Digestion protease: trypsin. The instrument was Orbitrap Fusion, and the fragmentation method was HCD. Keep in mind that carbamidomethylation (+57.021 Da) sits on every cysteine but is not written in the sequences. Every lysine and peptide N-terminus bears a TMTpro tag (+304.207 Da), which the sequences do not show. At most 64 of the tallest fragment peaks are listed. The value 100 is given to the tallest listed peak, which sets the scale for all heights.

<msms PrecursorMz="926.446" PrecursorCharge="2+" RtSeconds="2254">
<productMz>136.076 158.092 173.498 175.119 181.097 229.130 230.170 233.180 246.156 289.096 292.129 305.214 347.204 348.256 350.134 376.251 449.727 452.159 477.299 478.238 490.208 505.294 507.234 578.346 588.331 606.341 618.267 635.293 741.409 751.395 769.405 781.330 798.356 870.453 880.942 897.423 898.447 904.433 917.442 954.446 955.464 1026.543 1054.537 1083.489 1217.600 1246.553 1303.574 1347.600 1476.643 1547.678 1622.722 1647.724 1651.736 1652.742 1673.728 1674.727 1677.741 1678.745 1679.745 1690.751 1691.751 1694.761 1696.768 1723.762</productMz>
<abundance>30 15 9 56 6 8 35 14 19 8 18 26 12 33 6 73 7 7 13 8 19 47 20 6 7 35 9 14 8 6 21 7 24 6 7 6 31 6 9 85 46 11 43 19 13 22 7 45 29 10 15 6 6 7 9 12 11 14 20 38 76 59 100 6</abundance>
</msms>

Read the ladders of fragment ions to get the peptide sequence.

Converting the precursor at m/z 926.446 (2+) to neutral mass gives 1850.877 Da.

y series read C-terminus first; origin at water plus a proton (19.018):
y1 175.119: +156.101 = R
y2 246.156: +71.037 = A
y3 347.204: +101.048 = T
y4 507.234: +160.030 = C(+57.02)
y5 635.293: +128.059 = Q
y6 798.356: +163.063 = Y
y7 897.423: +99.067 = V
y8 954.446: +57.023 = G
y9 1083.489: +129.043 = E
y10 1246.553: +163.064 = Y
y11 1347.600: +101.047 = T
y12 1476.643: +129.043 = E
The whole peptide (MH+) lies 375.24 above the last y ion, matching A with the terminal +304.21

The b ions, taken from the N-terminus, build up from a proton (1.007):
b1 376.251: +375.244 = A with the terminal +304.21
b2 505.294: +129.043 = E
b3 606.341: +101.047 = T
b4 769.405: +163.064 = Y
b5 898.447: +129.042 = E
b6 955.464: +57.017 = G
b7 1054.537: +99.073 = V
b8 1217.600: +163.063 = Y

We match the spectrum to AETYEGVYQCTAR, calculated mass 1850.879 Da.

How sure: 0.99
Labelled peaks: 136.076 is Y immonium; 158.092 is y(1)-NH3; 175.119 is y(1); 229.130 is y(2)-NH3; 246.156 is y(2); 289.096 is internal QC; 292.129 is internal YQ; 305.214 is cleaved tag; 347.204 is y(3); 348.256 is a(1); 350.134 is internal YEG; 376.251 is b(1); 452.159 is internal YQC; 477.299 is a(2); 490.208 is y(4)-NH3; 505.294 is b(2); 507.234 is y(4); 578.346 is a(3); 588.331 is b(3)-H2O; 606.341 is b(3); 618.267 is y(5)-NH3; 635.293 is y(5); 741.409 is a(4); 751.395 is b(4)-H2O; 769.405 is b(4); 781.330 is y(6)-NH3; 798.356 is y(6); 870.453 is a(5); 897.423 is y(7); 898.447 is b(5); 917.442 is parent-H2O^2; 954.446 is y(8); 955.464 is b(6); 1026.543 is a(7); 1054.537 is b(7); 1083.489 is y(9); 1217.600 is b(8); 1246.553 is y(10); 1347.600 is y(11); 1476.643 is y(12)